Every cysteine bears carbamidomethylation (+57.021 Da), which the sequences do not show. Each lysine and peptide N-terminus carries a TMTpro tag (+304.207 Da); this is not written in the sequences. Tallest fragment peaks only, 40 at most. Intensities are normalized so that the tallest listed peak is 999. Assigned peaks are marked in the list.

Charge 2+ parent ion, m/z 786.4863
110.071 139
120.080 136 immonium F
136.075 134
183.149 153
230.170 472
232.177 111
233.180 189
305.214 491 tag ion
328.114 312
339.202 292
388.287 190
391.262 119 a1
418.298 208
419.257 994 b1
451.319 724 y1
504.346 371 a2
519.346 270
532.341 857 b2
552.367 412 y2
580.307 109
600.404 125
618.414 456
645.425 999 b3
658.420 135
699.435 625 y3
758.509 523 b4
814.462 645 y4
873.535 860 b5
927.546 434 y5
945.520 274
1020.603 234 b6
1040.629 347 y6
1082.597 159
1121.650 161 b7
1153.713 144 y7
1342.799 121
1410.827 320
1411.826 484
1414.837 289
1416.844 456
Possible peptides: {"NILIDFTK": "99%"}
Monoisotopic mass: 1570.9580 Da
Intensity explained: 63%
Backbone bonds with an ion: 7 of 7
Observed mass: 1570.958 Da

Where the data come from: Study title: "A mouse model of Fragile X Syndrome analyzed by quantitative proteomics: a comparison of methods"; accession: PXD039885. Material from Mus musculus was analysed. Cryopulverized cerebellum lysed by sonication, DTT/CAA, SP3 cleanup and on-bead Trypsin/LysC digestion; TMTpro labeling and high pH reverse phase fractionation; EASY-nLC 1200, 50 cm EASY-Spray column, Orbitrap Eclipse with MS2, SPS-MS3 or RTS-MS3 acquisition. Experimental condition: material: cerebellum; tmt mix: wild type and Fmr1 knockout. The protease here was trypsin. Instrument and fragmentation method: Orbitrap Eclipse, HCD.